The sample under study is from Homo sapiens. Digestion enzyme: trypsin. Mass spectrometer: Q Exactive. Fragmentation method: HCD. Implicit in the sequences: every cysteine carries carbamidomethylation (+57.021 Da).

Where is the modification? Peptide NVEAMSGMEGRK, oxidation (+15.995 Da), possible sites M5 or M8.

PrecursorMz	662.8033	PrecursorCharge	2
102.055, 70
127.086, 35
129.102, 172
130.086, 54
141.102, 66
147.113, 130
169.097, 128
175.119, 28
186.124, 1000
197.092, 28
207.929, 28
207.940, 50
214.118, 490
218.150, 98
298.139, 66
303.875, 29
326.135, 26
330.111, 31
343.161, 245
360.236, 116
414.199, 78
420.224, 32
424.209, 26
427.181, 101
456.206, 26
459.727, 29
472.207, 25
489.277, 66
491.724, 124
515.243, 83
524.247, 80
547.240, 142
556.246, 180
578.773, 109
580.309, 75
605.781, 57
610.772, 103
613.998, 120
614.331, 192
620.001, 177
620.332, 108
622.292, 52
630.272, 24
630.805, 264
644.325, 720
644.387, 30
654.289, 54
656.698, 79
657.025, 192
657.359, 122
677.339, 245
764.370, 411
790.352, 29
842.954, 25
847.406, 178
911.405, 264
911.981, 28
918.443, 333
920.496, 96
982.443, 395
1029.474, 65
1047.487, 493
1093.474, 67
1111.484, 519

With the modification at M5, the peptide reads NVEAM[Oxidation]SGMEGRK. Ion(s) y6 at 677.339 and y7 at 764.370: match for M5, no match for M8.

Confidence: high, 99%
Peak identities: 102.055 = imm E, 129.102 = y1-H2O, 130.086 = y1-NH3, 147.113 = y1, 186.124 = a2, 197.092 = b2-NH3, 214.118 = b2, 326.135 = b3-NH3, 343.161 = b3, 360.236 = y3, 414.199 = b4, 424.209 = y8-CH4SO++, 456.206 = y8++, 459.727 = y9-CH4SO++, 489.277 = y4, 491.724 = y9++, 524.247 = y10-CH4SO++, 547.240 = y10-H2O++, 556.246 = y10++, 605.781 = y11++, 630.805 = prec-CH4SO++, 654.289 = prec-NH3++, 677.339 = y6, 764.370 = y7, 847.406 = y8-CH4SO, 911.405 = y8, 918.443 = y9-CH4SO, 982.443 = y9, 1047.487 = y10-CH4SO, 1093.474 = y10-H2O, 1111.484 = y10